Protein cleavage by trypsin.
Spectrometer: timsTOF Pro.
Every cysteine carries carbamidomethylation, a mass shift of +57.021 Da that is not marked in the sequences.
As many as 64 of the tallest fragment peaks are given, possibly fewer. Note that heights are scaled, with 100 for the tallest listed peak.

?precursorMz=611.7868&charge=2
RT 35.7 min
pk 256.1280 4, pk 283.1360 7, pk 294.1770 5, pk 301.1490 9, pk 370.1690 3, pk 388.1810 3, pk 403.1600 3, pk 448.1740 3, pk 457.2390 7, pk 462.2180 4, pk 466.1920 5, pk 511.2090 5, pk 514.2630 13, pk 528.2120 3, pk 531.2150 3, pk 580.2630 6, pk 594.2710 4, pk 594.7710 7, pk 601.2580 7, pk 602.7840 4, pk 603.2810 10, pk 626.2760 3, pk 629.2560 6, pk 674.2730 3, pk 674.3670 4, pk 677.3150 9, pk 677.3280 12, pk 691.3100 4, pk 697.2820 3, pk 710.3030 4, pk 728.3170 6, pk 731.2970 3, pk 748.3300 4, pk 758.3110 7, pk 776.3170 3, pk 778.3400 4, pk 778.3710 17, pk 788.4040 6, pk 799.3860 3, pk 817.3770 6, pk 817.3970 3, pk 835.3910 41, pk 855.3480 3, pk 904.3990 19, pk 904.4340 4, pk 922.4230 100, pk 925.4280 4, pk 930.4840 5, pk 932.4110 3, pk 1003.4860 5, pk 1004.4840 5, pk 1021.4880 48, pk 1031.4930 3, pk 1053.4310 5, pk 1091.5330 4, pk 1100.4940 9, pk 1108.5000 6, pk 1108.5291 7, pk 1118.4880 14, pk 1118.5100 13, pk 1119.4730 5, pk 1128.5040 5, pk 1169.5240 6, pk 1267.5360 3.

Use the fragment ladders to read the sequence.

Neutral precursor mass: 1221.559 Da, from m/z 611.7868 at charge 2+.

With water plus a proton (19.018) as the starting point, the y ladder from the C-terminus reads:
y2 294.1770: +275.1592 = a gap that may be F + K (this step gives no order)
y3 457.2390: +163.0620 = Y
y4 514.2630: +57.0240 = G
y5 677.3280: +163.0650 = Y
y6 778.3710: +101.0430 = T
y7 835.3910: +57.0200 = G
y8 922.4230: +87.0320 = S
y9 1021.4880: +99.0650 = V
y10 1108.5291: +87.0411 = S
Intact peptide (MH+) less the final y ion: 114.04 = N

Start at 1.007 (a proton) and follow the b series from the N-terminus:
b? 301.1490: +300.1417 = a gap that may be H + Y, or N + W (this step gives no order)
b? 388.1810: +87.0320 = S

The steps fix NSVSGTYGY<gap 275.1592>, where a mass stands for residues that they leave open.

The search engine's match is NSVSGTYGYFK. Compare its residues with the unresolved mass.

Gap 275.1592 -> FK (275.163)
Peptide mass: 1221.567 Da (calculated).

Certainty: almost certain, 99%
Fragment ions: 294.18 y2, 457.24 y3, 514.26 y4, 677.33 y5, 778.37 y6, 835.39 y7, 922.42 y8, 1021.49 y9, 1108.53 y10, 301.15 b3, 388.18 b4, 817.40 y7-H2O, 904.40 y8-H2O, 1003.49 y9-H2O, 283.14 b3-H2O, 370.17 b4-H2O, 691.31 b7-H2O, 748.33 b8-H2O, 602.78 p-H2O++, 603.28 p-NH3++, 1004.48 y9-H2O isotope